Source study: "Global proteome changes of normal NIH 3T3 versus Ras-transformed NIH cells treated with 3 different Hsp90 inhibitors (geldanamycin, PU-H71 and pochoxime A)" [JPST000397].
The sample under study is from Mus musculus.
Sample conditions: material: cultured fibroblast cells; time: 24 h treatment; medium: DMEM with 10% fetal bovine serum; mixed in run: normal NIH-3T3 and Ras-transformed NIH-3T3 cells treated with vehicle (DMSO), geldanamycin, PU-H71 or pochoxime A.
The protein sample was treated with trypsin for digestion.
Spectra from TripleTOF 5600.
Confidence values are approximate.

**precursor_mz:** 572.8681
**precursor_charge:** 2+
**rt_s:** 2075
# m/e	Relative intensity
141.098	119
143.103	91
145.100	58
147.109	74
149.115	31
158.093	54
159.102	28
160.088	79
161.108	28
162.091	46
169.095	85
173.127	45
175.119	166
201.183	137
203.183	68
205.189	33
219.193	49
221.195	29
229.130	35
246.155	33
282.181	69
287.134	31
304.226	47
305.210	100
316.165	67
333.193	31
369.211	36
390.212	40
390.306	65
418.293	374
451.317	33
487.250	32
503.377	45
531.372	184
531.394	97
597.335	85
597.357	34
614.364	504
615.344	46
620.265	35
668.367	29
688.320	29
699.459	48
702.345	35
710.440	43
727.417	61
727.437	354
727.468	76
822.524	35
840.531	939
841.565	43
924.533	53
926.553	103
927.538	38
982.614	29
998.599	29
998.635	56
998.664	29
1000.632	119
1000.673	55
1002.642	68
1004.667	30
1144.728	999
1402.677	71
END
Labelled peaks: 175.119 is y1, 246.155 is y2, 333.193 is y3, 614.364 is y6, 727.437 is y7, 418.293 is b1, 531.372 is b2, 699.459 is b4, 158.093 is y1-NH3, 229.130 is y2-NH3, 316.165 is y3-NH3, 597.335 is y6-NH3, 390.306 is a1, 503.377 is a2, 1144.728 is p, 282.181 is internal LPA, 369.211 is internal PALS, 305.210 is whole tag
Top candidate: [+304.2054]-LLPALSAR (99%)
Modifications: an iTRAQ 8-plex tag on the N-terminus | Molecular formula: C45[13C]7H93N14[15N]O13 | Monoisotopic mass: 1143.7282 Da | Share of listed intensity explained: 49% | Backbone bonds with an ion: 6 of 7 | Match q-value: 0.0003 | Neutral mass: 1143.722 Da | Residues whose order the peaks leave open: P3-A4